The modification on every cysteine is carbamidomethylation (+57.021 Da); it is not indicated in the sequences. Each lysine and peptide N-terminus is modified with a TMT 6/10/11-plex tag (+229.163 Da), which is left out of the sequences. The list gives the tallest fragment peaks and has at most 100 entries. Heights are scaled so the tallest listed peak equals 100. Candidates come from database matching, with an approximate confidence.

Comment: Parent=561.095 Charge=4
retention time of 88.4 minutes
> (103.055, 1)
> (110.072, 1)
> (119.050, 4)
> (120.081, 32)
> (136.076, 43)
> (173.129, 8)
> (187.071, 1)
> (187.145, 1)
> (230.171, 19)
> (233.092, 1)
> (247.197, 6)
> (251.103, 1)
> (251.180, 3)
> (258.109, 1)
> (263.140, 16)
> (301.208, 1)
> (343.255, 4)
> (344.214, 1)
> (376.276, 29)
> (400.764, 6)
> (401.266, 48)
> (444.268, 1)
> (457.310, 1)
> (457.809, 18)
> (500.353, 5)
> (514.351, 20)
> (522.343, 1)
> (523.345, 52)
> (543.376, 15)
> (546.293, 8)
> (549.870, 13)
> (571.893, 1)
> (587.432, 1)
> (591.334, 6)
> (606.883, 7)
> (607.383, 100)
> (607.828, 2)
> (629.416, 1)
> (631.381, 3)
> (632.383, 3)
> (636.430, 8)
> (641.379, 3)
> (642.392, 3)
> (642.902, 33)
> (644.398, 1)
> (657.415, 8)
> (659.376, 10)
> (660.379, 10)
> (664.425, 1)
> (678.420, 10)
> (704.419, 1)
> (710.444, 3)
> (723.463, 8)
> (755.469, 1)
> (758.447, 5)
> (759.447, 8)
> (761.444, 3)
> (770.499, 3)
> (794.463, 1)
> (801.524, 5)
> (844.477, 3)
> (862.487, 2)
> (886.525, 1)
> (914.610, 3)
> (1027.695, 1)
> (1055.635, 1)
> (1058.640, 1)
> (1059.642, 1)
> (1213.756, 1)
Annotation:
imm F 120.08
imm Y 136.08
internal AD 187.07
whole tag 230.17
internal YS-H2O 233.09
internal YS 251.10
internal ADA 258.11
y1 376.28
b3^2 401.27
b4^2 457.81
b5^2 514.35
y2 523.35
b6^2 549.87
b1 587.43
b7^2 607.38
y3 636.43
b8^2 642.90
b9^2 678.42
y4 723.46
b11-H2O^2 794.46
b3 801.52
y5 886.53
b4 914.61
b5 1027.70
b7 1213.76
Proposed peptide: KVDIIADAAYSIFK (confident, 99%)
Monoisotopic mass: 2240.3389 Da
Measured neutral mass: 2240.351 Da

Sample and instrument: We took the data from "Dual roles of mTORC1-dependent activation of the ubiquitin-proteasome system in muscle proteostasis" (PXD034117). Sample species: Mus musculus. Sample details: material: skeletal muscle. Digest: trypsin. Recorded on Q Exactive HF.